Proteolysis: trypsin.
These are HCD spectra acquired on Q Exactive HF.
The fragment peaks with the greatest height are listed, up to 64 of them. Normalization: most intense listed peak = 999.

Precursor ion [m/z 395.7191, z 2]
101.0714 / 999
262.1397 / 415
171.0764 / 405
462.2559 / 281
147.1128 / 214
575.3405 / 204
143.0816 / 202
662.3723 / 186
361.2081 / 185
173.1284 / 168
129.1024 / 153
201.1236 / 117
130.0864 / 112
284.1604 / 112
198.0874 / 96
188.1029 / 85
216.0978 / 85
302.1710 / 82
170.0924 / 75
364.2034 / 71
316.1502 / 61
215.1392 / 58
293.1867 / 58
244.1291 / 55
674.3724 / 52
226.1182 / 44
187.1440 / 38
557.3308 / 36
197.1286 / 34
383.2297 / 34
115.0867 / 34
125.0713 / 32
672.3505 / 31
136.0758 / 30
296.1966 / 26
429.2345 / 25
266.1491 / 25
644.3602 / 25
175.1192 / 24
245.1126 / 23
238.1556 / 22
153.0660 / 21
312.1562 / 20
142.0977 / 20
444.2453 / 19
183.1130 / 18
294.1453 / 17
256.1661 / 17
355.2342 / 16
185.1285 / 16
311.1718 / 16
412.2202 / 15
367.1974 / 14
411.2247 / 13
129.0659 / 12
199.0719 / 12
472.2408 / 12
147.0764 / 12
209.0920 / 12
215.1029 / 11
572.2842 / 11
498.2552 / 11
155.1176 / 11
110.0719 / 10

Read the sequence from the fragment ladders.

The precursor at m/z 395.7191, charge 2+, has a neutral mass of 789.424 Da.

The y ladder begins at 19.018 (water plus a proton) and is read from the C-terminus:
y1 147.1128: +128.0950 = K
y2 262.1397: +115.0269 = D
y3 361.2081: +99.0684 = V
y4 462.2559: +101.0478 = T
y5 575.3405: +113.0846 = L/I
y6 662.3723: +87.0318 = S
From: last y ion; to: whole peptide (MH+); difference: 128.06 = A with the terminal +57.02

b ladder as read from the N-terminus, with a proton (1.007) as the base:
b1 129.0659: +128.0586 = A with the terminal +57.02
b2 216.0978: +87.0319 = S

(+57.02)-ASLTVDK matches; calculated mass 789.423 Da. These steps cannot tell L from I.

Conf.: 0.85
Peak assignments: 101.0714 a1; 262.1397 y2; 462.2559 y4; 147.1128 y1; 575.3405 y5; 662.3723 y6; 361.2081 y3; 173.1284 internal-SL-CO; 129.1024 y1-H2O; 201.1236 internal-SL; 130.0864 y1-NH3; 284.1604 internal-SLT-H2O; 198.0874 b2-H2O; 188.1029 a2; 216.0978 b2; 302.1710 internal-SLT; 316.1502 internal-TVD; 215.1392 internal-LT; 244.1291 y2-H2O; 187.1440 internal-LT-CO; 557.3308 y5-H2O; 197.1286 internal-LT-H2O; 429.2345 internal-LTVD; 644.3602 y6-H2O; 245.1126 y2-NH3; 444.2453 y4-H2O; 183.1130 internal-SL-H2O; 311.1718 b3-H2O; 412.2202 b4-H2O; 129.0659 b1; 215.1029 internal-VD